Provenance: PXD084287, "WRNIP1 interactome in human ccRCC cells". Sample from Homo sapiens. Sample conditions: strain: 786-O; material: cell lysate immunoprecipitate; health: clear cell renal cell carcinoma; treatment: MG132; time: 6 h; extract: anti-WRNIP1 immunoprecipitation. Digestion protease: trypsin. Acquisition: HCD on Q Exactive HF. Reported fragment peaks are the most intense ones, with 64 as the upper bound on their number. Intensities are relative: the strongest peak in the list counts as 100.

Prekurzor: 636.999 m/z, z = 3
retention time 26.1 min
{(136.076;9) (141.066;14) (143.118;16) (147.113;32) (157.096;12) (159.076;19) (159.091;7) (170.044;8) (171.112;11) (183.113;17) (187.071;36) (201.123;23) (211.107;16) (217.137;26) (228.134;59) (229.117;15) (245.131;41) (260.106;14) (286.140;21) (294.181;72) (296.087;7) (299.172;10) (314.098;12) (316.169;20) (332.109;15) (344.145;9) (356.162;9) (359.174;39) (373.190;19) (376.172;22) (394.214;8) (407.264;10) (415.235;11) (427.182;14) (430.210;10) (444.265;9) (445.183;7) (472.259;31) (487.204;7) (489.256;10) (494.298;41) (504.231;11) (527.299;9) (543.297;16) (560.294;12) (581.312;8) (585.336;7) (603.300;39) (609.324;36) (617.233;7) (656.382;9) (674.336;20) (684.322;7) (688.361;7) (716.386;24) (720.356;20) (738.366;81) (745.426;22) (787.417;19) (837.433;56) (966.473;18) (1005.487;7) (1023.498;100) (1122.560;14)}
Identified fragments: {"internal AV-CO": 143.118, "y1+": 147.113, "internal VG": 157.096, "internal GE-CO": 159.076, "internal AV": 171.112, "internal SI-H2O": 183.113, "internal GE": 187.071, "internal SI": 201.123, "b2-NH3+": 211.107, "internal MI-CO": 217.137, "b2+": 228.134, "internal EV": 229.117, "internal MI": 245.131, "internal QM": 260.106, "internal VGE": 286.140, "y2+": 294.181, "internal EDS-H2O": 314.098, "internal MLA": 316.169, "internal EDS": 332.109, "internal VED": 344.145, "b3+": 359.174, "internal QMI": 373.190, "internal MIM": 376.172, "y3+": 407.264, "internal MLAV": 415.235, "a4+": 444.265, "b4+": 472.259, "internal MIML": 489.256, "y4+": 494.298, "internal QMIM": 504.231, "b5+": 603.300, "y5+": 609.324, "b6+": 716.386, "y6-H2O+": 720.356, "y6+": 738.366, "b7+": 787.417, "y7+": 837.433, "y8+": 966.473, "y9-H2O+": 1005.487, "y9+": 1023.498, "y10+": 1122.560}
Top candidate: VQMIMLAVGEVEDSIFK
ID confidence: confident
Also possible: none close
Mods: none; Calculated monoisotopic mass: 1907.9737 Da; Share of listed intensity explained: 82%; Cleavages seen: 15 of 16; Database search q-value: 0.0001; From protein: 5'-3' exoribonuclease 2 (XRN2, Q9H0D6); Protein positions: 389-405; Protein's organism: Homo sapiens; Neutral mass: 1907.975 Da